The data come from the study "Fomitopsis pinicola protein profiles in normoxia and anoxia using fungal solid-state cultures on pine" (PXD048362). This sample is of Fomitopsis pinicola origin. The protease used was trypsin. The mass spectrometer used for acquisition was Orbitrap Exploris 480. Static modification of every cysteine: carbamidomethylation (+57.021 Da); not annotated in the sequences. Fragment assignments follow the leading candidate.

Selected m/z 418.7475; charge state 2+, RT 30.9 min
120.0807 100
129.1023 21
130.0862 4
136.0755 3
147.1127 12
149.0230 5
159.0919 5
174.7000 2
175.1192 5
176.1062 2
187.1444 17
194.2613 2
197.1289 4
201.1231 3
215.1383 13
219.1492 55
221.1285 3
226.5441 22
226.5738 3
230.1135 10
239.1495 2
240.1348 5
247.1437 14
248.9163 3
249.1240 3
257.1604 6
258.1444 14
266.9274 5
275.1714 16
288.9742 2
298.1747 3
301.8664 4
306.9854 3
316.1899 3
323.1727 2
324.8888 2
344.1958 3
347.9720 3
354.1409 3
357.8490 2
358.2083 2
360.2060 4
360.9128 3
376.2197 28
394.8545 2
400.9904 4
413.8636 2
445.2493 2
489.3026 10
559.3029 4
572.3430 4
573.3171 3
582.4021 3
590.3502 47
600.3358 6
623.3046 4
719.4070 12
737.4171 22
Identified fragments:
y(1)+ 147.1127
y(2)+ 275.1714
y(3)+ 376.2197
y(4)+ 489.3026
y(5)+ 590.3502
y(6)+ 737.4171
b(2)+ 247.1437
y(1)-H2O+ 129.1023
y(1)-NH3+ 130.0862
y(2)-H2O+ 257.1604
y(2)-NH3+ 258.1444
y(3)-H2O+ 358.2083
y(5)-H2O+ 572.3430
y(6)-H2O+ 719.4070
y(6)-H2O++ 360.2060
a(2)+ 219.1492
int(TL-CO) 187.1444
int(TL-H2O) 197.1289
int(TL) 215.1383
int(FT-CO) 221.1285
int(TQ) 230.1135
int(FT) 249.1240
imm. F 120.0807
First choice: VFTLTQK (prob. 0.99)
Chemical formula: C39H65N9O11; Calculated mass: 835.4804 Da; Matched intensity: 76%; Bonds covered: 6 of 6; Precursor neutral mass: 835.480 Da